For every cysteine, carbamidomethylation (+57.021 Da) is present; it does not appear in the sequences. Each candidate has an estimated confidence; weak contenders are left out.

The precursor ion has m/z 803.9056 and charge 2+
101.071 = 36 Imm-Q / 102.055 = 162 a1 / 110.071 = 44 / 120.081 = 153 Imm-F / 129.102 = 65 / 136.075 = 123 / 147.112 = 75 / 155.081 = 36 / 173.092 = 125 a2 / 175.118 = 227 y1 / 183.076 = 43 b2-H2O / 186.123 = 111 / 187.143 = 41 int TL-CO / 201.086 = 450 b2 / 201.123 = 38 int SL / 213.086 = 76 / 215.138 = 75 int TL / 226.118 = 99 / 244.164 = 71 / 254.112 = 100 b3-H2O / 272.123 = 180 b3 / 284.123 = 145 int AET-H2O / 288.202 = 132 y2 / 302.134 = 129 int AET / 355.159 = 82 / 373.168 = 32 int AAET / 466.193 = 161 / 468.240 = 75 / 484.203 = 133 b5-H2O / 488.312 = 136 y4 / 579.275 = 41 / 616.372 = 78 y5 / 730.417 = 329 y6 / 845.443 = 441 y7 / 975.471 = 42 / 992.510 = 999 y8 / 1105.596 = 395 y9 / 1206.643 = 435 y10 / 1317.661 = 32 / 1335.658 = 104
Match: EAAETLFDNQSLIR 0.99
Elemental formula: C69H111N19O25
Matched intensity: 80%
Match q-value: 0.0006
Observed mass: 1605.797 Da
Stretches of unproven order: E1-A2, S11-L12

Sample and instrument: Species in the dataset: Dictyostelium discoideum and Salmonella enterica subsp. enterica serovar Typhimurium str. 14028S. Experimental condition: fraction: gel slice 2. Digestion protease: trypsin. Which instrument and fragmentation? Q Exactive and HCD.